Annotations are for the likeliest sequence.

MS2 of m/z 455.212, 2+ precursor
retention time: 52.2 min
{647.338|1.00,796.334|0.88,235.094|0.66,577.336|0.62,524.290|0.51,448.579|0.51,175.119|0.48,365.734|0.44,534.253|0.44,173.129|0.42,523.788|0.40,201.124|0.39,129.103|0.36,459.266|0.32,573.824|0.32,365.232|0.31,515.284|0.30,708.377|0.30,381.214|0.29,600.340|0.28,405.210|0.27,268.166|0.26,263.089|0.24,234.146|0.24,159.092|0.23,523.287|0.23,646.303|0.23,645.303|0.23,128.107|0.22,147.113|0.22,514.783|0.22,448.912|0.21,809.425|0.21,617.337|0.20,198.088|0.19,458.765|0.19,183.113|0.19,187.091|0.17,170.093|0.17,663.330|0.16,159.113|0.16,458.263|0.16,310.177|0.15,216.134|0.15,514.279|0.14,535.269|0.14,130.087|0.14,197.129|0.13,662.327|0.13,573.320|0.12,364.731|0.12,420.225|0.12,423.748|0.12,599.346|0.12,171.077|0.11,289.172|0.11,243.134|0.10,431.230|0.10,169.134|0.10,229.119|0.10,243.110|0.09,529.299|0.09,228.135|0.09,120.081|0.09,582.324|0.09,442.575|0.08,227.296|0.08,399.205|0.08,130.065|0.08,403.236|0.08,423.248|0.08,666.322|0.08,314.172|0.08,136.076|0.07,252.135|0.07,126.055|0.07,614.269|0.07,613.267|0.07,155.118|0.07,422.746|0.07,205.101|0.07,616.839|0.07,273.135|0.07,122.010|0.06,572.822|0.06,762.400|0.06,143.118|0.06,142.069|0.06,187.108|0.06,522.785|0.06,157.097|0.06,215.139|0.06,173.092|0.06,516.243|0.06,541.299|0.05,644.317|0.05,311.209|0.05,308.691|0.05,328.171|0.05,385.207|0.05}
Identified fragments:
y1 175.119
a2 235.094
b2 263.089
y3 405.210
y4-H2O 516.243
y4 534.253
y5 647.338
y6 796.334
Call: LC(+45.99)LETER
Confidence: high
Modifications: methylthio (MMTS) blocking on C2
Calculated monoisotopic mass: 908.4096 Da
Bonds covered: 5 of 6
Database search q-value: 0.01
Neutral mass: 908.409 Da
Order not fixed by the main ion series: T5-E6

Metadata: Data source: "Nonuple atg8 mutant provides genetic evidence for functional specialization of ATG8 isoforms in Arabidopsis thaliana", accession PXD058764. Source species: Arabidopsis thaliana. Sample conditions: strain: Col-0; material: seedlings, 7-day-old; extract: streptavidin pull-down of biotinylated proteins, on-bead trypsin digest. The digesting enzyme was trypsin. The mass spectrometer used was Orbitrap Exploris 480, with HCD as the fragmentation method.